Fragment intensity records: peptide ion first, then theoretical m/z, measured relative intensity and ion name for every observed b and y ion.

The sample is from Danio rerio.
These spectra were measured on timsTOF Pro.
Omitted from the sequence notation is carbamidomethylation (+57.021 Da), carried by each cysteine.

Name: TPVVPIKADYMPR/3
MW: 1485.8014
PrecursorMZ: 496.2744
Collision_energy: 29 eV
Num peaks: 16
272.172 26 y2
298.176 33 b3
403.212 54 y3
440.721 38 y7^2
497.263 44 y8^2
545.789 37 y9^2
566.276 100 y4
595.324 64 y10^2
607.381 35 b6
644.858 44 y11^2
681.302 50 y5
752.340 39 y6
880.435 34 y7
993.519 28 y8
1090.571 62 y9
1189.640 39 y10

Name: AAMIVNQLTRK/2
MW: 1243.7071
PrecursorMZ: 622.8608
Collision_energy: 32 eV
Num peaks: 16
274.122 11 b3
303.214 13 y2
387.206 25 b4
404.262 18 y3
486.274 15 b5
517.346 46 y4
600.317 10 b6
645.404 17 y5
728.376 6 b7
759.447 100 y6
841.460 3 b8
858.516 67 y7
942.508 9 b9
971.600 26 y8
1098.609 18 b10
1102.640 11 y9

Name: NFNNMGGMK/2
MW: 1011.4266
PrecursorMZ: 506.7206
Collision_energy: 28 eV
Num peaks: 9
262.119 25 b2
335.175 37 y3
392.196 65 y4
490.204 37 b4
523.237 9 y5
637.280 41 y6
735.288 43 b7
751.323 100 y7
898.391 9 y8

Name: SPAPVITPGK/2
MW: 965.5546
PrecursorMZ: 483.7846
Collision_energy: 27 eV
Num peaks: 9
256.129 55 b3
301.187 51 y3
402.235 45 y4
452.250 100 b5
515.319 14 y5
565.334 75 b6
666.382 14 b7
711.440 81 y7
782.477 32 y8

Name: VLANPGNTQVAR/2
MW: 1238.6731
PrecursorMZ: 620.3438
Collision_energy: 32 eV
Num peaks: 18
213.160 17 b2
246.156 5 y2
284.197 6 b3
345.224 19 y3
398.240 20 b4
473.283 10 y4
495.293 7 b5
552.314 4 b6
574.331 9 y5
688.374 23 y6
745.395 21 y7
767.405 13 b8
842.448 100 y8
895.463 2 b9
956.491 19 y9
994.532 7 b10
1027.528 24 y10
1140.612 2 y11

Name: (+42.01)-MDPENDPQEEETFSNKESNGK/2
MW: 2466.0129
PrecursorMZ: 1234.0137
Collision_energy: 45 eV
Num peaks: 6
405.209 30 y4
515.181 26 b4
662.347 100 y6
744.250 18 b6
863.422 64 y8
1240.580 22 y11